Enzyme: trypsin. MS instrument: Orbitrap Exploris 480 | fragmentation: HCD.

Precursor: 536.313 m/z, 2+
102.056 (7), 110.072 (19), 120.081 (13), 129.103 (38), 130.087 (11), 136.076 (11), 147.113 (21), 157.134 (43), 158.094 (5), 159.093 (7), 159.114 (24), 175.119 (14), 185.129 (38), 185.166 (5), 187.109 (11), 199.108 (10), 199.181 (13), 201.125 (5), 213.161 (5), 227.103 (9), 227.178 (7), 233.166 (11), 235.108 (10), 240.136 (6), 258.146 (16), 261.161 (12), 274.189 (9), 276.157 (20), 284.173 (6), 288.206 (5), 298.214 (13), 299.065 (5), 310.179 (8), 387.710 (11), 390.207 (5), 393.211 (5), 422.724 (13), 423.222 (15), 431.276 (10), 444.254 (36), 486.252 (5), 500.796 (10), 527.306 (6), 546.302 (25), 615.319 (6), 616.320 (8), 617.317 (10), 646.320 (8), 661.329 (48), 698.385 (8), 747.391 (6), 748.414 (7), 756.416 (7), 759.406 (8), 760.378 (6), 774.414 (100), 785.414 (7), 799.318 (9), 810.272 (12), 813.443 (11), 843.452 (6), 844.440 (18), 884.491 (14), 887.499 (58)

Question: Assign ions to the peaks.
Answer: y1 at 147.113, y4 at 431.276, y5 at 546.302, y6 at 661.329, y7 at 774.414, y7²⁺ at 387.710, y8 at 887.499, y8²⁺ at 444.254, y9²⁺ at 500.796, b2 at 185.129, b3 at 298.214, y1-H2O at 129.103, y1-NH3 at 130.087, y2-NH3 at 201.125, y3-NH3 at 258.146, a2 at 157.134, parent-H2O²⁺ at 527.306, int LI-CO at 199.181, int LI at 227.178

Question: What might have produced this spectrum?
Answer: ALILDDRGAK (0.99)

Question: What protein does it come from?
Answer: TPR domain protein (DVU_1583, Q72BQ1, Nitratidesulfovibrio vulgaris), residues 422 to 431.

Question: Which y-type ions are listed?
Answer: y1, y4, y5, y6, y7, y8 and y9.

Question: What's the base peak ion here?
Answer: Peak m/z 774.414 -> y7: the last 7 residues (LDDRGAK), charge 1+.

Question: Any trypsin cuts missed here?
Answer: 1, located after R7.